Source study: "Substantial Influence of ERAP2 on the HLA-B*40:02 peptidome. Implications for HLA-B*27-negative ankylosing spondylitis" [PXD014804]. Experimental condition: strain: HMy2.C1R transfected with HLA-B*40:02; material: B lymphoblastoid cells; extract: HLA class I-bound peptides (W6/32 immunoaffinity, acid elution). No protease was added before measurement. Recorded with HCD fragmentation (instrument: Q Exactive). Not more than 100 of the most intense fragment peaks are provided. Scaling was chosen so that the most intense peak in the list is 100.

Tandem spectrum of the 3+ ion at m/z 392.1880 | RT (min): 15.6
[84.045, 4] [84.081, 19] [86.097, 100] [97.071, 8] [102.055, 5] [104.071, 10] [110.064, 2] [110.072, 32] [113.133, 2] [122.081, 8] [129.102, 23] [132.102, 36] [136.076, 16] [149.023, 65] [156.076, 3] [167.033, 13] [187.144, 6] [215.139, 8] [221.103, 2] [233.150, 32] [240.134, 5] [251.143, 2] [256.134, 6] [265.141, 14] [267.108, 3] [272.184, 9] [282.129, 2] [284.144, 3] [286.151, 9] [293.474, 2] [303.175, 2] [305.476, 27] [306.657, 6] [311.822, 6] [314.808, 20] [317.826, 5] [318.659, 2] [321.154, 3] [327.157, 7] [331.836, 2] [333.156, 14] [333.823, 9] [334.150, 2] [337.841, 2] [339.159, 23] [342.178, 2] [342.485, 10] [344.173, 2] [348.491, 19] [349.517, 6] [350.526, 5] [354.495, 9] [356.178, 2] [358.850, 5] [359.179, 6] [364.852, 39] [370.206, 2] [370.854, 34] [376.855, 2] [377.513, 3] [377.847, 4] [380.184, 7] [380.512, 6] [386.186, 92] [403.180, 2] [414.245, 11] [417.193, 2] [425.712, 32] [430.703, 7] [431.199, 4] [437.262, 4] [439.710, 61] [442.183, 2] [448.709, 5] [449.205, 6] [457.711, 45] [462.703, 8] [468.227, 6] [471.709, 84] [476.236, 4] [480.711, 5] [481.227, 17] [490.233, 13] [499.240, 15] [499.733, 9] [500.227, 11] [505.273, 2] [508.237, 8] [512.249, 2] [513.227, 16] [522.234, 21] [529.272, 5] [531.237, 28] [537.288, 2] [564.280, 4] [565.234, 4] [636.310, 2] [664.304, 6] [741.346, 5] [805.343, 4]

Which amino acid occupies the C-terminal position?
L/I (leucine or isoleucine).

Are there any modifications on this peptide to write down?
Yes. The peptide carries the following: oxidation on M5.

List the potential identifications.
REKDM(ox)EHTL
Estimated probability: 99%
Other candidates: n/a

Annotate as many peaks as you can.
84.045 is E-H2O immonium; 84.081 is K-NH3 immonium; 86.097 is L/I immonium; 102.055 is E immonium; 110.072 is H immonium; 132.102 is y1+; 215.139 is y2-H2O+; 233.150 is y2+; 256.134 is b4-H2O++; 265.141 is b4++; 286.151 is b2+; 370.206 is y3+; 370.854 is p-CH4SO+++; 386.186 is p-H2O+++; 403.180 is b6++; 414.245 is b3+; 462.703 is b7-H2O++; 471.709 is b7++; 512.249 is b4-NH3+; 513.227 is b8-H2O++; 522.234 is b8++; 529.272 is b4+; 805.343 is b6+